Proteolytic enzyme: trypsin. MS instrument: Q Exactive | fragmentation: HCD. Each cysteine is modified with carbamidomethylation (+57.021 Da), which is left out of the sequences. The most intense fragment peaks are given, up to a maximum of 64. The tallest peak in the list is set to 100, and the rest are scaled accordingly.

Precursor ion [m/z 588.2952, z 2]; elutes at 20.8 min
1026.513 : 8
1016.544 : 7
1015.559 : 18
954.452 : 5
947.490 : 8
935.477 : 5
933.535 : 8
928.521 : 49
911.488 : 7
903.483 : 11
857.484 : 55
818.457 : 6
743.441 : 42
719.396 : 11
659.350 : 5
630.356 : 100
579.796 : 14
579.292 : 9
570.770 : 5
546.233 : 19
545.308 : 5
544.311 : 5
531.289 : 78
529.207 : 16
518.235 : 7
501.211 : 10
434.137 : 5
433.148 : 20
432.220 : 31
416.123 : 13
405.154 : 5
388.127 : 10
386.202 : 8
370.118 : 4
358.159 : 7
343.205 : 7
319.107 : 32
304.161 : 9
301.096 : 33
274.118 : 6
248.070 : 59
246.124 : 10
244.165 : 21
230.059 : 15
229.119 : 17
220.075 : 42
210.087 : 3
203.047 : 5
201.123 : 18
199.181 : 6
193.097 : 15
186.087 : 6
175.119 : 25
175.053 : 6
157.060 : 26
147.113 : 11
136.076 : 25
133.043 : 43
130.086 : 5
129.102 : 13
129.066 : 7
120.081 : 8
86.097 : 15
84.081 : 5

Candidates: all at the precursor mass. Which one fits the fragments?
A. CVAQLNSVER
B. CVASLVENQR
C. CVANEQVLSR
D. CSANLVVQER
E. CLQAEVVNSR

Option D. Matched b and y ions: 3 for A, 2 for B, 2 for C, 13 for D and 3 for E.

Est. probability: 99%
Marked peaks:
ion	m/z
y(5)	630.36
y(4)	531.29
b(2)	248.07
y(7)	857.48
y(8)	928.52
a(1)	133.04
a(2)	220.08
y(6)	743.44
b(3)-18	301.10
b(3)	319.11
y(3)	432.22
y(1)	175.12
b(4)	433.15
b(5)	546.23
y(9)	1015.56
b(5)-17	529.21
b(2)-18	230.06
imm. L/I	86.10
b(4)-17	416.12
y(2)	304.16
p-18^2+	579.29
internal SANL	386.20
y(8)-17	911.49
internal AN	186.09
a(4)	405.15